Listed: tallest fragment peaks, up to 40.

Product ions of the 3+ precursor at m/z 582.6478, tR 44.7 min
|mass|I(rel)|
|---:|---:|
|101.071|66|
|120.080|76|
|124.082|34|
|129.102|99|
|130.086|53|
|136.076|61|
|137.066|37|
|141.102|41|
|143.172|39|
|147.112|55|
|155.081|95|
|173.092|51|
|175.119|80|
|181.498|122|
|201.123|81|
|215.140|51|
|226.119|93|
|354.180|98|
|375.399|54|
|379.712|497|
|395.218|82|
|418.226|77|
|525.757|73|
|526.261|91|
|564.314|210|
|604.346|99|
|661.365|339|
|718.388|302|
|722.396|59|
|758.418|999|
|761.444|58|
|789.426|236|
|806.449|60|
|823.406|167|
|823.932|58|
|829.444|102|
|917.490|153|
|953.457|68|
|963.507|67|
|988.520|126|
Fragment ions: 101.071 -> imm(Q), 141.102 -> a2, 155.081 -> internal-GP, 173.092 -> internal-AT, 175.119 -> y1, 226.119 -> internal-GPA, 354.180 -> internal-PGAQ, 379.712 -> y8++, 564.314 -> b7, 604.346 -> y6, 661.365 -> b8, 718.388 -> b9, 758.418 -> y8, 789.426 -> b10, 829.444 -> y9, 917.490 -> b11, 988.520 -> b12
Leading candidate: APLGGPAPGAQAPGATAVSR
Estimated probability: 90%
Modified residues: none
Error: -0.3 ppm
Matched intensity: 69%
Backbone bonds with an ion: 8 of 19
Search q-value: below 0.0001
Protein's organism: Toxoplasma gondii
Neutral mass: 1744.922 Da
Order not fixed by the main ion series: A1-A7, P13-G14, A15-S19

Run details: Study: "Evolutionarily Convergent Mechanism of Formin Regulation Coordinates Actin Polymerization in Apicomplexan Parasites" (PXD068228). Origin (species): Toxoplasma gondii ME49. Sample conditions: strain: ME49; extract: in-gel tryptic digest. The protease here was trypsin. Spectrometer: Orbitrap Eclipse.